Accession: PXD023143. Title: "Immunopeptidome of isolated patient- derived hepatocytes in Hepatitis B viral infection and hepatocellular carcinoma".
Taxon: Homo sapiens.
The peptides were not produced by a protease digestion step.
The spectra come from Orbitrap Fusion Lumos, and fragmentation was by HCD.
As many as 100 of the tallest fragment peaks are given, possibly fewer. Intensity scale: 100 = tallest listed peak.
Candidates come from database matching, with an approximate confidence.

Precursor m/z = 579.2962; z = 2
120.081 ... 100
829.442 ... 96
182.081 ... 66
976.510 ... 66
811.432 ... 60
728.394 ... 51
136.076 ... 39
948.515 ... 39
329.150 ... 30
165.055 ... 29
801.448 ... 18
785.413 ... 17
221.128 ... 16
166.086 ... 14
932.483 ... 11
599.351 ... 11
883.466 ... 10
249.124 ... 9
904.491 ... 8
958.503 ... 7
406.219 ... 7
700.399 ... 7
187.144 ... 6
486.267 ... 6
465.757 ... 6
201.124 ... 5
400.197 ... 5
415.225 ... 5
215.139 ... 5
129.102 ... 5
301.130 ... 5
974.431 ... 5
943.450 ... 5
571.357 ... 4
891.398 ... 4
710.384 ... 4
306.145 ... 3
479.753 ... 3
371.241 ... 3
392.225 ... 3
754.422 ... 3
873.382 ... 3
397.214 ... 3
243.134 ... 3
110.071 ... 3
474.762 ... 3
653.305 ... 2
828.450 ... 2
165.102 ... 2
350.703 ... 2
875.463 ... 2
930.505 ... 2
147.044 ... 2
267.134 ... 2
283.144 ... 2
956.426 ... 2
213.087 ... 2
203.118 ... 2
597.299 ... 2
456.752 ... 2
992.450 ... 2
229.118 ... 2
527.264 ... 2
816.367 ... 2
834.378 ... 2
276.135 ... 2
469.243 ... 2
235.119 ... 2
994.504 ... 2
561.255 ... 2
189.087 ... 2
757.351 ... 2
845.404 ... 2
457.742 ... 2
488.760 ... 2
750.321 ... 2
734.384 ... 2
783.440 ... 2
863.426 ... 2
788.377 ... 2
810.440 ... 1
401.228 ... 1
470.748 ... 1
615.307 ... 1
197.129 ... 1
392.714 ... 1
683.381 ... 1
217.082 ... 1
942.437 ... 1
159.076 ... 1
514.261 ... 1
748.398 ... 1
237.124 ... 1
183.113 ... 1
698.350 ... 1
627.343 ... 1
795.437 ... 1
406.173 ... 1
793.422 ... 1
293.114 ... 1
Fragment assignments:
ion	m/z
y_1	182.081
y_2	329.150
y_7	943.450
b_2	215.139
b_3	371.241
b_4	486.267
b_5	599.351
b_6	728.394
b_7	829.442
b_7++	415.225
b_8	976.510
b_8++	488.760
b_2-H2O	197.129
b_4-NH3	469.243
b_6-H2O	710.384
b_7-H2O	811.432
b_7-H2O++	406.219
b_8-H2O	958.503
b_8-H2O++	479.753
a_2	187.144
a_5	571.357
a_6	700.399
a_7	801.448
a_8	948.515
internal-DI-CO	201.124
internal-TF-CO	221.128
internal-DI	229.118
internal-IE	243.134
internal-TF	249.124
internal-RDIE	514.261
imm F	120.081
imm Y	136.076
Sequences that fit:
1) TLRDIETFY - 0.99
Elemental formula: C53H80N12O17
Calculated mass: 1156.5764 Da
Bond coverage: 7 of 8
Source protein: Eukaryotic initiation factor 4A-I (EIF4A1, P60842)
Taxon: Homo sapiens
Residues whose order the peaks leave open: T1-L2